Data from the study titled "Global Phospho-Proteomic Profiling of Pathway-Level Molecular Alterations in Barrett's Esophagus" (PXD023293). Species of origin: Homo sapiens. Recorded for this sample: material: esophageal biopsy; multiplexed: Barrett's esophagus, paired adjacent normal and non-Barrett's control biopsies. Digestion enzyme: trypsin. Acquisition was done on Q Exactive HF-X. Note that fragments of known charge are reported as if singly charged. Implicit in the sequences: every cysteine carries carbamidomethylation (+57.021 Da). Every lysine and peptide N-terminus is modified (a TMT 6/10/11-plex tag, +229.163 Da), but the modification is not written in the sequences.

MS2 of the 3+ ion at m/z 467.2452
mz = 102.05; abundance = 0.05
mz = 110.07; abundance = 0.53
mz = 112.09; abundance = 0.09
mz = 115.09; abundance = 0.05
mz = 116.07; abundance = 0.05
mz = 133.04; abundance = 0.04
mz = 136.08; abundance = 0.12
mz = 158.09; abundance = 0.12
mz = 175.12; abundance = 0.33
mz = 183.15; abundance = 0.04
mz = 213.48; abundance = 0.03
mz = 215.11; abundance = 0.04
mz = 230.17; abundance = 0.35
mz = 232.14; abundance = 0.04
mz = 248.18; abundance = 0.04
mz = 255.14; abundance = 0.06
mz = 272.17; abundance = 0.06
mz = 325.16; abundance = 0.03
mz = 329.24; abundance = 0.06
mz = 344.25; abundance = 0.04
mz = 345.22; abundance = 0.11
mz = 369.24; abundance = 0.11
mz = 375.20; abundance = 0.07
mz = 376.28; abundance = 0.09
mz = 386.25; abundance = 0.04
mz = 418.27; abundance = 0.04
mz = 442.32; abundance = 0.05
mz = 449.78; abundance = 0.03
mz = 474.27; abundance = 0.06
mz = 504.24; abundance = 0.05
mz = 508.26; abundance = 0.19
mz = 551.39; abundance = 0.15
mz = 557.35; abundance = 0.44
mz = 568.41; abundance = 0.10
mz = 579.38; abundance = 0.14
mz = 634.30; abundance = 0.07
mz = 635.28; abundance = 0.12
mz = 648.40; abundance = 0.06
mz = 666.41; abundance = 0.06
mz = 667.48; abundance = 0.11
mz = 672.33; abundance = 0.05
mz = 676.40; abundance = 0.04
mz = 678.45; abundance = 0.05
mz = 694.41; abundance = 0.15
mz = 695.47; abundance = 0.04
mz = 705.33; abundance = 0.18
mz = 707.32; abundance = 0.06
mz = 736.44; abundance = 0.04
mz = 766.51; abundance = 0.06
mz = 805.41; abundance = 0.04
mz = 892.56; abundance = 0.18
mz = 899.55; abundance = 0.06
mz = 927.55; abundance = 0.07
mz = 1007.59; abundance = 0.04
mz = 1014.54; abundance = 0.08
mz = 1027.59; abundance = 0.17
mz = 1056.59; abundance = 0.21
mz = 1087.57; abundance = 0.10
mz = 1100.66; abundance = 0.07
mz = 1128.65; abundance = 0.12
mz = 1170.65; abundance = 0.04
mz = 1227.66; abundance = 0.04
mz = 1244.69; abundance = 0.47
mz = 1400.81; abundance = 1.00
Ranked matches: {"VLDHAMEAER": "99%"}
Modifications: only the fixed ones
Mass error: +0.7 ppm
Matched intensity: 33%
Bonds covered: 8 of 9
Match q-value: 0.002
Taxon: Homo sapiens
Measured neutral mass: 1398.714 Da
Interpreted peaks:
- imm H, 110.07
- b(3), 557.35
- whole tag, 230.17
- y(1), 175.12
- b(4), 694.41
- y(1)-NH3, 158.09
- y(5), 635.28
- imm R-NH3, 112.09
- y(3), 375.20
- b(1), 329.24
- a(4), 666.41
- y(4), 504.24
- imm E, 102.05
- b(2), 442.32
- b(4)-H2O, 676.40